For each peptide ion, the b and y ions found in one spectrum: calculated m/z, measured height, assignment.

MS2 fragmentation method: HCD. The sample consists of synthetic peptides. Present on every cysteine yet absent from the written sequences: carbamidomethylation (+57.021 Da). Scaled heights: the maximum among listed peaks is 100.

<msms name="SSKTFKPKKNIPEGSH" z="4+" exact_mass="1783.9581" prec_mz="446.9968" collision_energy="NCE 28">
<mz_array>156.077 175.071 243.109 263.616 300.130 303.166 320.158 340.192 369.537 382.893 388.719 404.214 420.587 429.173 441.227 452.938 461.258 494.940 495.952 514.959 516.814 526.226 537.639 543.970 551.282 553.801 566.649 573.835 617.849 630.377 639.310 679.377 741.907 753.353 881.448</mz_array>
<intensity_array>20 7 4 100 17 3 2 7 12 4 1 6 59 24 3 17 2 18 8 5 4 97 18 3 7 27 11 15 2 36 1 4 2 1 1</intensity_array>
<annotation>"y1" "b2" "y2" "y5++" "y3" "b3" "y6++" "b6++" "y10+++" "b10+++" "b7++" "b4" "b11+++" "y4" "y8++" "b12+++" "y12+++" "y13+++" "b13+++" "b14+++" "b9++" "y5" "y14+++" "b15+++" "b5" "y10++" "y15+++" "b10++" "y11++" "b11++" "y6" "b6" "y13++" "y7" "y8"</annotation>
</msms>

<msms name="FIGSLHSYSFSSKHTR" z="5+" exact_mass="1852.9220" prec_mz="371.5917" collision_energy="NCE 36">
<mz_array>175.119 207.116 276.167 314.680 358.196 413.226 431.730 475.246 541.320 628.353 715.385 862.453 949.485</mz_array>
<intensity_array>58 36 40 6 30 100 4 4 27 27 37 6 15</intensity_array>
<annotation>"y1" "y3++" "y2" "y5++" "y6++" "y3" "y7++" "y8++" "y4" "y5" "y6" "y7" "y8"</annotation>
</msms>

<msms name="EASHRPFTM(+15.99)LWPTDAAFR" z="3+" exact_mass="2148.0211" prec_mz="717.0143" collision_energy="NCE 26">
<mz_array>175.119 389.198 464.262 482.238 537.245 581.279 593.787 678.332 680.336 686.827 735.353 777.389 862.932 963.468 974.978 1076.552 1186.567 1372.647</mz_array>
<intensity_array>2 20 6 9 18 2 39 7 6 36 2 100 3 10 5 3 7 2</intensity_array>
<annotation>"y1" "y7++" "y4" "y8++" "b9++" "b5" "b10++" "b6" "y6" "b11++" "b12++" "y7" "y14++" "y8" "y16++" "y9" "b10" "b11"</annotation>
</msms>

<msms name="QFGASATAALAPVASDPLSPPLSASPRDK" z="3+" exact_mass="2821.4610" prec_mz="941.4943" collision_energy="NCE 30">
<mz_array>147.113 276.134 333.156 404.193 485.769 491.225 515.294 534.296 562.262 577.812 602.326 663.310 673.363 682.880 760.395 783.910 805.384 819.428 917.489 953.007 970.532 989.505 1009.549 1045.068 1067.584 1080.587 1131.110 1154.616 1166.629 1210.145 1267.700 1274.174 1364.753 1479.780 1566.812 1637.849 1833.970</mz_array>
<intensity_array>6 20 11 5 11 4 18 88 5 18 16 5 8 43 19 9 9 7 65 37 21 14 23 25 100 25 18 33 13 9 10 11 77 8 12 15 19</intensity_array>
<annotation>"y1" "b2" "b3" "b4" "y9++" "b5" "y4" "y10++" "b6" "y11++" "y5" "b7" "y6" "y13++" "y7" "y15++" "b9" "y16++" "y18++" "y19++" "y9" "b11" "y20++" "y21++" "y10" "y22++" "y23++" "y11" "y24++" "y25++" "y12" "y27++" "y13" "y14" "y15" "y16" "y18"</annotation>
</msms>

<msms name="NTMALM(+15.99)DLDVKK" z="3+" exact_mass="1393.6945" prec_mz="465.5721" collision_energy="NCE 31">
<mz_array>147.113 187.642 216.098 275.208 301.697 347.138 359.211 374.276 418.175 432.728 524.789 531.260 590.309 602.387 640.833 717.414 864.450 977.534 1048.571</mz_array>
<intensity_array>76 8 52 44 26 6 8 48 6 50 100 6 41 34 14 78 50 17 15</intensity_array>
<annotation>"y1" "y3++" "b2" "y2" "y5++" "b3" "y6++" "y3" "b4" "y7++" "y9++" "b5" "y10++" "y5" "y11++" "y6" "y7" "y8" "y9"</annotation>
</msms>

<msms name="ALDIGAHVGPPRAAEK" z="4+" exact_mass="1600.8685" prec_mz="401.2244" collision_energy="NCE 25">
<mz_array>147.113 185.128 300.155 354.533 378.212 384.722 397.219 413.233 413.239 434.914 462.767 473.256 531.296 566.815 595.325 651.867 709.381 768.436</mz_array>
<intensity_array>30 23 6 10 8 7 23 17 17 29 14 42 36 15 100 15 10 6</intensity_array>
<annotation>"y1" "b2" "b3" "y10+++" "y11+++" "y7++" "y12+++" "y8++" "b4" "y13+++" "y9++" "y14+++" "y10++" "y11++" "y12++" "y13++" "y14++" "y7"</annotation>
</msms>